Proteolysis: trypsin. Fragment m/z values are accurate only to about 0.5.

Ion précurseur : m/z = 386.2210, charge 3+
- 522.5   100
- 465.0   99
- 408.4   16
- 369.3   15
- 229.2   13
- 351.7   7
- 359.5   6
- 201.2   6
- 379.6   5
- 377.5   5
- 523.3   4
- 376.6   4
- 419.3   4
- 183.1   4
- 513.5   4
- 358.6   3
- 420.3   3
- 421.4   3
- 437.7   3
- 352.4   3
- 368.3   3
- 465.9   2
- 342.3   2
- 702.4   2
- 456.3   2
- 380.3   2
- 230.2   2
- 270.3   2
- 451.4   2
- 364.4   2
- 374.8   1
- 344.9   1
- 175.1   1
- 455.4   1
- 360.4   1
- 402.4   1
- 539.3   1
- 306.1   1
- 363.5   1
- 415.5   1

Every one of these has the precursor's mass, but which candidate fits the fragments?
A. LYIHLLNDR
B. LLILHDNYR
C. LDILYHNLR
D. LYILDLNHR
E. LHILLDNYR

(C)
Matches among the b and y ions: 3 for A, 4 for B, 13 for C, 4 for D and 3 for E.

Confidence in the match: 99%
Fragment annotation: 351.7 -> y(5)²⁺, 408.4 -> y(6)²⁺ +L, 465.0 -> y(7)²⁺ +I, 522.5 -> y(8)²⁺ +D, 229.2 -> b(2) +LD, 342.3 -> b(3) +I, 369.3 -> b(6)-H2O²⁺, 201.2 -> a(2)